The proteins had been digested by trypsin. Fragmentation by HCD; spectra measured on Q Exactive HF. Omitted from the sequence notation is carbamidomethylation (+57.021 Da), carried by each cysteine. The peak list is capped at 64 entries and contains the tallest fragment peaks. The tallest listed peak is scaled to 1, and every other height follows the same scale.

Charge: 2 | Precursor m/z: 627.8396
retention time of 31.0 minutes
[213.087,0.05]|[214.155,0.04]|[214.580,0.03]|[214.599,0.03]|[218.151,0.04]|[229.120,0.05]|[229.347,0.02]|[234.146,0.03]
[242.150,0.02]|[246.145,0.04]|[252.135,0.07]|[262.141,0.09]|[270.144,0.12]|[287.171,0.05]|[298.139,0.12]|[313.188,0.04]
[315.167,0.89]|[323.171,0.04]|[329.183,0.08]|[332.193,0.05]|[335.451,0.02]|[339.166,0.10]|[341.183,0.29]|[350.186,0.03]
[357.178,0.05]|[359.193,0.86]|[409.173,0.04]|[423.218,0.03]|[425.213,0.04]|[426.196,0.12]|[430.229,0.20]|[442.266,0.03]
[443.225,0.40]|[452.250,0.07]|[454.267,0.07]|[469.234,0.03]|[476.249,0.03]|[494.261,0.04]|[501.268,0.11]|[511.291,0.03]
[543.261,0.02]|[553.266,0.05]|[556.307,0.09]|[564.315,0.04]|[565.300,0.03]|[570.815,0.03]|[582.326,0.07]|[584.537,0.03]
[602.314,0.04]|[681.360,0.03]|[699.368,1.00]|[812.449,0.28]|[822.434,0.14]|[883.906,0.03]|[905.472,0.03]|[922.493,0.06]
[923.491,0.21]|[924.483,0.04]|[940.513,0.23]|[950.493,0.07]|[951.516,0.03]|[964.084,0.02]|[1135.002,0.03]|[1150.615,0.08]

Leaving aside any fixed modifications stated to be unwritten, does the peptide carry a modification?
Yes, the following: lactylation on K2.

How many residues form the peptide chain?
11 residues long.

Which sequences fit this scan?
1. NK(lac)QLPTAAPDK [fairly confident]

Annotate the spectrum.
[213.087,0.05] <PD internal>|[214.155,0.04] <QL-CO internal>|[214.580,0.03] <none>|[214.599,0.03] <none>|[218.151,0.04] <none>|[229.120,0.05] <none>|[229.347,0.02] <none>|[234.146,0.03] <none>
[242.150,0.02] <QL internal>|[246.145,0.04] <none>|[252.135,0.07] <PTA-H2O internal>|[262.141,0.09] <y2>|[270.144,0.12] <PTA internal>|[287.171,0.05] <a2>|[298.139,0.12] <b2-NH3>|[313.188,0.04] <none>
[315.167,0.89] <b2>|[323.171,0.04] <none>|[329.183,0.08] <K(lac)Q internal>|[332.193,0.05] <none>|[335.451,0.02] <none>|[339.166,0.10] <none>|[341.183,0.29] <y3-H2O>|[350.186,0.03] <y7++>
[357.178,0.05] <none>|[359.193,0.86] <y3>|[409.173,0.04] <none>|[423.218,0.03] <none>|[425.213,0.04] <b3-H2O>|[426.196,0.12] <b3-NH3>|[430.229,0.20] <y4>|[442.266,0.03] <K(lac)QL internal>
[443.225,0.40] <b3>|[452.250,0.07] <none>|[454.267,0.07] <none>|[469.234,0.03] <none>|[476.249,0.03] <none>|[494.261,0.04] <none>|[501.268,0.11] <y5>|[511.291,0.03] <none>
[543.261,0.02] <none>|[553.266,0.05] <PTAAPD internal>|[556.307,0.09] <b4>|[564.315,0.04] <none>|[565.300,0.03] <none>|[570.815,0.03] <y10++>|[582.326,0.07] <none>|[584.537,0.03] <none>
[602.314,0.04] <y6>|[681.360,0.03] <y7-H2O>|[699.368,1.00] <y7>|[812.449,0.28] <y8>|[822.434,0.14] <none>|[883.906,0.03] <none>|[905.472,0.03] <none>|[922.493,0.06] <y9-H2O>
[923.491,0.21] <y9-NH3>|[924.483,0.04] <none>|[940.513,0.23] <y9>|[950.493,0.07] <none>|[951.516,0.03] <none>|[964.084,0.02] <none>|[1135.002,0.03] <none>|[1150.615,0.08] <none>

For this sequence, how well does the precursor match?
Error in ppm: +2.5 (calculated m/z 627.8381).

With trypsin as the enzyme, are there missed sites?
No, none.